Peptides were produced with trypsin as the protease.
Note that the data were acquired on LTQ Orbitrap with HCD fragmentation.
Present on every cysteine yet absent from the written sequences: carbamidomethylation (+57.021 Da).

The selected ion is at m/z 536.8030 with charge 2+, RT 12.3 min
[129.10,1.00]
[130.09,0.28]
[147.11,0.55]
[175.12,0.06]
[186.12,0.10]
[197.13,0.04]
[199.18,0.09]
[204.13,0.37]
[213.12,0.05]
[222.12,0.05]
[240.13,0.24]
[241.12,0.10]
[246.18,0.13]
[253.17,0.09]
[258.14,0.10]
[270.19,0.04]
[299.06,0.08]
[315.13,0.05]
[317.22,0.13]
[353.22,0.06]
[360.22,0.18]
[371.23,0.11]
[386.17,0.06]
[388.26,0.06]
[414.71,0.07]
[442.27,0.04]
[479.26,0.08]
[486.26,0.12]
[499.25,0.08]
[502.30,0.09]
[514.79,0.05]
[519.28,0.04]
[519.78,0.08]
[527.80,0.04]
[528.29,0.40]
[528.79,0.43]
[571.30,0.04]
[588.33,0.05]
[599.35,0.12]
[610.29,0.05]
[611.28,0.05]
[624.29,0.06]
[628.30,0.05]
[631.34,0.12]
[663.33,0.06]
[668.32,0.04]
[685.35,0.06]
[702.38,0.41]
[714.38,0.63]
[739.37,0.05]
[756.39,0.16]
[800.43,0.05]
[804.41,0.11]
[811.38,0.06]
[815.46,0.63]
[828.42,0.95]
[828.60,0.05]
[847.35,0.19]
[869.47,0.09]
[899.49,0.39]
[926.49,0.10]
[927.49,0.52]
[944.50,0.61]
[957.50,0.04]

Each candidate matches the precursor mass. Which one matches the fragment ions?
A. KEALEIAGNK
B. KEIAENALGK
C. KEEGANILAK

KEIAENALGK, choice B. Tally of matched b and y ions: 9 for A, 17 for B and 5 for C.

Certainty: 0.99
Assignments:
y1+ +K	147.11
y2+ +G	204.13
y3+ +L	317.22
y4+ +A	388.26
y5+ +N	502.30
y6+ +E	631.34
y7+ +A	702.38
y8+ +I	815.46
y9+ +E	944.50
b2+ +KE	258.14
b3+ +I	371.23
b4+ +A	442.27
b5+ +E	571.30
b6+ +N	685.35
b7+ +A	756.39
b8+ +L	869.47
b9+ +G	926.49
y1-H2O+	129.10
y1-NH3+	130.09
y2-H2O+	186.12
b2-H2O+	240.13
b2-NH3+	241.12
b3-H2O+	353.22
b6-NH3+	668.32
prec-H2O++	527.80
prec-NH3++	528.29
internal-AEN	315.13
internal-AENA	386.17
prec-NH3++ M+1	528.79